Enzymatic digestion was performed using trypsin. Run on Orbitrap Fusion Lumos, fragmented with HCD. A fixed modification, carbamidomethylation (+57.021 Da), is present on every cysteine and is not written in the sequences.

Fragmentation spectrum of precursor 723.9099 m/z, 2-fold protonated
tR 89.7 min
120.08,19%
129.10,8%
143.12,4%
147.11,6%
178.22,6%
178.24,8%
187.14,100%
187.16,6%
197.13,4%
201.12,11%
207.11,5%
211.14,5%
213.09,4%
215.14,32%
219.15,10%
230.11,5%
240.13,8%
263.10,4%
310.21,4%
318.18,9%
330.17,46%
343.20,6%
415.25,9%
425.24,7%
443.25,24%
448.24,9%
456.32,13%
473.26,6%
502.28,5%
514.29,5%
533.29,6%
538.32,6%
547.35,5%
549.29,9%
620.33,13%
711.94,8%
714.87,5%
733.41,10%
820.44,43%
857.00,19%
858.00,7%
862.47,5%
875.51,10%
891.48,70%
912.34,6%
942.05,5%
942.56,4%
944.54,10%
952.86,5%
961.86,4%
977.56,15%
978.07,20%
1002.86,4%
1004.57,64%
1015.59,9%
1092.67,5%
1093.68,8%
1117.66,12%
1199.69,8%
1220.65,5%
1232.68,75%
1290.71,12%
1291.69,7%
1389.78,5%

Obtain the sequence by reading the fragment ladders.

The uncharged mass of the precursor at m/z 723.9099 (2+) is 1445.805 Da.

y ladder, starting at 19.018 for water plus a proton, read from the C-terminus:
y1 147.11: +128.09 = K
y? 448.24: +301.13 = an unresolved gap
y? 549.29: +101.05 = T
y? 620.33: +71.04 = A
y? 733.41: +113.08 = L/I
y? 820.44: +87.03 = S
y? 891.48: +71.04 = A
y? 1004.57: +113.09 = L/I
y? 1117.66: +113.09 = L/I
y? 1232.68: +115.02 = D
From the last y ion to the whole peptide (MH+): 214.13 = a gap that could be L/I + T

b series, reading in from the N-terminus, initial value a proton (1.007):
b2 215.14: +214.13 = a gap that could be L/I + T
b3 330.17: +115.03 = D
b4 443.25: +113.08 = L/I

These singly charged ions give only part of the sequence: <214.13>DLLASLAT<301.13>K. Each L may be isoleucine.

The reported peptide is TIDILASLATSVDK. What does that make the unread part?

The gap of 214.13 is TI, calculated 214.132.
The gap of 301.13 is SVD, calculated 301.127.
Total: 1445.798 Da calculated, 1445.805 Da from the precursor.

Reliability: 99%
Fragment annotation:
m/z 147.11: y1
m/z 448.24: y4
m/z 549.29: y5
m/z 620.33: y6
m/z 733.41: y7
m/z 820.44: y8
m/z 891.48: y9
m/z 1004.57: y10
m/z 1117.66: y11
m/z 1232.68: y12
m/z 215.14: b2
m/z 330.17: b3
m/z 443.25: b4
m/z 129.10: y1-H2O
m/z 343.20: y3-H2O
m/z 197.13: b2-H2O
m/z 425.24: b4-H2O
m/z 538.32: b5-H2O
m/z 187.14: a2
m/z 415.25: a4
m/z 201.12: internal-SL